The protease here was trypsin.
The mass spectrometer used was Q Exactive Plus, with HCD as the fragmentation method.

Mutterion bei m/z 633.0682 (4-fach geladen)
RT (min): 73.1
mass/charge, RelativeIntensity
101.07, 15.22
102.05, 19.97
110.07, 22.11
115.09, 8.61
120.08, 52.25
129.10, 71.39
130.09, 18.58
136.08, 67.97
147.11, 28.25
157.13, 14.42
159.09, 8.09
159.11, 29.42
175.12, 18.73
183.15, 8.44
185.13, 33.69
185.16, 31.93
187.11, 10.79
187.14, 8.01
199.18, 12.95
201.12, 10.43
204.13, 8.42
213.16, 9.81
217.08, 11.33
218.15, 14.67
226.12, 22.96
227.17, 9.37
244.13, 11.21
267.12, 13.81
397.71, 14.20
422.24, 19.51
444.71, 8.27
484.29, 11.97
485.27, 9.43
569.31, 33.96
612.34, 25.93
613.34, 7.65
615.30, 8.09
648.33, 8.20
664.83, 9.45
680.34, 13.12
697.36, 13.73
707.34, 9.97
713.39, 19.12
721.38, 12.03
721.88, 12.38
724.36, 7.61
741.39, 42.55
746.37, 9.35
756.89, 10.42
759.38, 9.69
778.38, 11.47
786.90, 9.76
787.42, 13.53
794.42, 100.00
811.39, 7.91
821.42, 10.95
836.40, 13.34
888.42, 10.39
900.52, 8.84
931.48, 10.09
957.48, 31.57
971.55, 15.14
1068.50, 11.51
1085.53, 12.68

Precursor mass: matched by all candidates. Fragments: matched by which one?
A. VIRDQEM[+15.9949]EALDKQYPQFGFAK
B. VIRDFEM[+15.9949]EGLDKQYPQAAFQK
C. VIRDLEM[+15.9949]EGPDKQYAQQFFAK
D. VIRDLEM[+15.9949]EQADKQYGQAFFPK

A, peptide VIRDQEM[+15.9949]EALDKQYPQFGFAK. Ion matches (b and y): 20 for A, 4 for B, 4 for C and 9 for D.

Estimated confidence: confident
Peak assignments:
| m/z | ion |
|---|---|
| 794.42 | y(7) |
| 129.10 | y(1)-H2O |
| 136.08 | imm(Y) |
| 120.08 | imm(F) |
| 741.39 | b(6) |
| 569.31 | y(5) |
| 185.13 | internal AL |
| 185.16 | a(2) |
| 957.48 | y(8) |
| 147.11 | y(1) |
| 612.34 | b(5) |
| 226.12 | internal PQ |
| 102.05 | imm(E) |
| 422.24 | y(4) |
| 713.39 | a(6) |
| 130.09 | y(1)-NH3 |
| 101.07 | imm(Q) |
| 218.15 | y(2) |
| 157.13 | internal AL-CO |
| 397.71 | y(7) 2+ |
| 697.36 | y(6) |
| 680.34 | y(6)-NH3 |
| 1085.53 | y(9) |
| 721.88 | y(12) 2+ M+1 |
| 721.38 | y(12) 2+ |
| 484.29 | b(4) |
| 1068.50 | y(9)-NH3 |
| 244.13 | internal DK |
| 821.42 | y(14) 2+ |
| 201.12 | y(2)-NH3 |
| 756.89 | y(13) 2+ |
| 888.42 | b(7) |
| 213.16 | b(2) |
| 786.90 | b(13) 2+ |
| 664.83 | y(11) 2+ |
| 485.27 | internal LDKQ |
| 444.71 | b(7) 2+ |
| 724.36 | b(6)-NH3 |